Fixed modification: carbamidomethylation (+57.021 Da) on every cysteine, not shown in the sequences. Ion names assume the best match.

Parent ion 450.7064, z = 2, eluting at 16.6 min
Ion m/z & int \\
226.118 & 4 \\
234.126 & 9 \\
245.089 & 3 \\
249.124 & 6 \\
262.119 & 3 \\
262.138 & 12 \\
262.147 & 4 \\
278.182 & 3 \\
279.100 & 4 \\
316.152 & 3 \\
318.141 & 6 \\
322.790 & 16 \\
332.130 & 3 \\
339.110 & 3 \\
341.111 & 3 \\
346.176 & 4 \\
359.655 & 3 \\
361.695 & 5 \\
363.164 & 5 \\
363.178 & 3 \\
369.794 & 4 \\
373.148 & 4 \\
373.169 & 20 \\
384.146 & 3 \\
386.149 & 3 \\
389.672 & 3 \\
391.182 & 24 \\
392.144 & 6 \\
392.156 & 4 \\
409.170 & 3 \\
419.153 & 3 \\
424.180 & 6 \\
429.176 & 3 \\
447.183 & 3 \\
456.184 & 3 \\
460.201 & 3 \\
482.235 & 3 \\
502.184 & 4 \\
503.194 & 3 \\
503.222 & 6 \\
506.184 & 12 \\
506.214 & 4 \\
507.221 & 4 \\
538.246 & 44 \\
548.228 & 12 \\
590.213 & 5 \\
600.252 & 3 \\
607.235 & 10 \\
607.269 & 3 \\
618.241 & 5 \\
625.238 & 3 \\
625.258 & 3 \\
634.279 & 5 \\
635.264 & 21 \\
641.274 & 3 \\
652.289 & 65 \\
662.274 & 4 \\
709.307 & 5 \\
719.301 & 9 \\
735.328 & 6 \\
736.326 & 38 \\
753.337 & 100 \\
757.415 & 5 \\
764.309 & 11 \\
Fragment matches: 262.138 [y2], 391.182 [y3], 538.246 [y4], 652.289 [y5], 753.337 [y6], 249.124 [b2], 363.164 [b3], 373.169 [y3-H2O], 634.279 [y5-H2O], 635.264 [y5-NH3], 735.328 [y6-H2O], 262.119 [internal NF], 392.144 [internal FED], 506.184 [internal NFED]
Top candidate: FTNFEDK
Assignment confidence: 0.99
Modifications: none
Precursor error: -4.7 ppm
Matched intensity: 55%
Protein: Alpha-L-iduronidase (IDUA, A0AAA9TNQ4)
Location: 139-145
Observed mass: 899.398 Da

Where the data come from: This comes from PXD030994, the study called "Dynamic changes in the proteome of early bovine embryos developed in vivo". The sample material stems from Bos taurus. The study follows proteome changes across preimplantation development of bovine embryos produced in vivo in superovulated, inseminated donor cows. Pools of embryos at successive stages (8-12 cell, morula, compact morula, blastocyst in these runs) were compared by label-free spectral counting, with pairwise comparisons between consecutive stages. Sample details: strain: Holstein (donor dams); material: pooled embryos; setting: developed in vivo; time: blastocyst. The proteins were cleaved with trypsin. Acquisition instrument: timsTOF Pro.